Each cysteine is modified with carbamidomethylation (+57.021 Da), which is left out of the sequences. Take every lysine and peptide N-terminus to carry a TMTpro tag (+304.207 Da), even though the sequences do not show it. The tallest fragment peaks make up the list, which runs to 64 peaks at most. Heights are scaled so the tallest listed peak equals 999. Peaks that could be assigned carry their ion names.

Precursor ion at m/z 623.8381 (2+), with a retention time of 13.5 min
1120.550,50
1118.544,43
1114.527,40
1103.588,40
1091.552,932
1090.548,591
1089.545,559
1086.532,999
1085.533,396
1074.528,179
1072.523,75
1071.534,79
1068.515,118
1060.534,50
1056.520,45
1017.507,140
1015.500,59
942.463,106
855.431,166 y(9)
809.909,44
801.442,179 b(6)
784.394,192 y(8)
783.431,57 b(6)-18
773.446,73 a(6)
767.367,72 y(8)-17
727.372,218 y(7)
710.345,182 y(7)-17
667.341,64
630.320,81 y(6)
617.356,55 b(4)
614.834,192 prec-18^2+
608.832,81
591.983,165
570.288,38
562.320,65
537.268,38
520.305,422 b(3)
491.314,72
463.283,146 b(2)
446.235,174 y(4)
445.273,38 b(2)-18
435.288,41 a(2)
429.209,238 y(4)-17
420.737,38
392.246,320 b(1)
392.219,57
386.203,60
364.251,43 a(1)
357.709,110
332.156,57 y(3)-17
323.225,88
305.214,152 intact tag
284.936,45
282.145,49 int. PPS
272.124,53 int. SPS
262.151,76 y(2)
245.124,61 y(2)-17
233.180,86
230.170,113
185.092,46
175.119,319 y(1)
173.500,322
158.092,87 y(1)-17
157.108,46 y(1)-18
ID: SAGPPSPSSR, very strong
Precursor mass error: -1.7 ppm
Cleavages seen: 7 of 9

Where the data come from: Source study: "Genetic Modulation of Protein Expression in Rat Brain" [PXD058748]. Origin (species): Rattus norvegicus. Experimental condition: material: whole brain. Proteins were subjected to digestion with trypsin. The mass spectrometer used was Orbitrap Fusion, with HCD as the fragmentation method.